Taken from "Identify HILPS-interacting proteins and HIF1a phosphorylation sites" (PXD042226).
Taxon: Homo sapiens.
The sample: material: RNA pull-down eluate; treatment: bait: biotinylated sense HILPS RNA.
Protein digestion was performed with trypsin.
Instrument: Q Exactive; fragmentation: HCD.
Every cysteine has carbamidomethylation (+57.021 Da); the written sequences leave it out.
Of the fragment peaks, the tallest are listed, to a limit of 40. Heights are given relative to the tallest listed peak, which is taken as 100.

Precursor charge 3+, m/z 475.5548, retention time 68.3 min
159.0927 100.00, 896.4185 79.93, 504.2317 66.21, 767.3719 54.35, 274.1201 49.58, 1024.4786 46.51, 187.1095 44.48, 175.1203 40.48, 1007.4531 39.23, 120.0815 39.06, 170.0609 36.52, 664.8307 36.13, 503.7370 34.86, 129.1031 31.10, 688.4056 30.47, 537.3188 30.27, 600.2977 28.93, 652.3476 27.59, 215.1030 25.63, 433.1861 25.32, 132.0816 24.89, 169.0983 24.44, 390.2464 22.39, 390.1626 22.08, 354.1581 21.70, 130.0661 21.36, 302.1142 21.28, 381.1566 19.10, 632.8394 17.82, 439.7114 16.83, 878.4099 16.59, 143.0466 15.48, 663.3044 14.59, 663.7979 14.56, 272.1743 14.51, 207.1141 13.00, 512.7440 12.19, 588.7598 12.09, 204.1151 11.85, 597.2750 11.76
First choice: VDWQEN[+0.9840]DFSKR (0.99)
Calculated mass: 1423.6368 Da; Matched intensity: 65%; Backbone bonds with an ion: 9 of 10; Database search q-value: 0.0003; Order not shown by the fragments: S9-K10
Fragment assignments:
* 120.0815 = immonium F
* 159.0927 = immonium W
* 175.1203 = y(1)
* 187.1095 = a(2)
* 215.1030 = b(2)
* 274.1201 = int(DW-CO)
* 302.1142 = int(DW)
* 390.2464 = y(3)
* 439.7114 = y(7)-H2O++
* 503.7370 = y(8)-H2O++
* 504.2317 = y(8)-NH3++
* 512.7440 = y(8)++
* 537.3188 = y(4)
* 597.2750 = y(9)-NH3++
* 652.3476 = y(5)
* 663.3044 = y(10)++
* 767.3719 = y(6)
* 878.4099 = y(7)-H2O
* 896.4185 = y(7)
* 1007.4531 = y(8)-NH3
* 1024.4786 = y(8)